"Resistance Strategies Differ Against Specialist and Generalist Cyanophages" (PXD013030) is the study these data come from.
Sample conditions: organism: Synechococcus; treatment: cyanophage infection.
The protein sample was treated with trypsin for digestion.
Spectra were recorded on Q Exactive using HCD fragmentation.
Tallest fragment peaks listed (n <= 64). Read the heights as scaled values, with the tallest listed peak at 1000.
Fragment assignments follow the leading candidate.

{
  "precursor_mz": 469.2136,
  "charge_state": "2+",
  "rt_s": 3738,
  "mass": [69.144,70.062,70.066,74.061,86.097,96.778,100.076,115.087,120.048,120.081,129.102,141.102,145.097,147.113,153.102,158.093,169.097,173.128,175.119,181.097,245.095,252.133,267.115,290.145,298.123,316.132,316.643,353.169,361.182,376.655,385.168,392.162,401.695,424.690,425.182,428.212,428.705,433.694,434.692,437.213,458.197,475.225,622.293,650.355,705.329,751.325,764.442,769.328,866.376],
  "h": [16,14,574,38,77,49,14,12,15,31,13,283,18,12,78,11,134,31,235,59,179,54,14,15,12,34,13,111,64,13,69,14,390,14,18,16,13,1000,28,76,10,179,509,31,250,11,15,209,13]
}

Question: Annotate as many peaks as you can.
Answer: 175.119 = y1, 290.145 = y2, 361.182 = y3, 475.225 = y4, 622.293 = y5, 769.328 = y6, 385.168 = y6²⁺, 866.376 = y7, 433.694 = y7²⁺, 169.097 = b2, 316.132 = b3, 158.093 = y1-NH3, 458.197 = y4-NH3, 705.329 = y6-CH4SO, 751.325 = y6-H2O, 353.169 = y6-CH4SO²⁺, 376.655 = y6-NH3²⁺, 401.695 = y7-CH4SO²⁺, 424.690 = y7-H2O²⁺, 425.182 = y7-NH3²⁺, 252.133 = b3-CH4SO, 298.123 = b3-H2O, 141.102 = a2, 437.213 = precursor-CH4SO²⁺, 245.095 = internal PM[+15.9949], 392.162 = internal PM[+15.9949]F, 70.066 = immonium P, 120.081 = immonium F

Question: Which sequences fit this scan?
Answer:
#1 APM[+15.9949]FNADR, 99%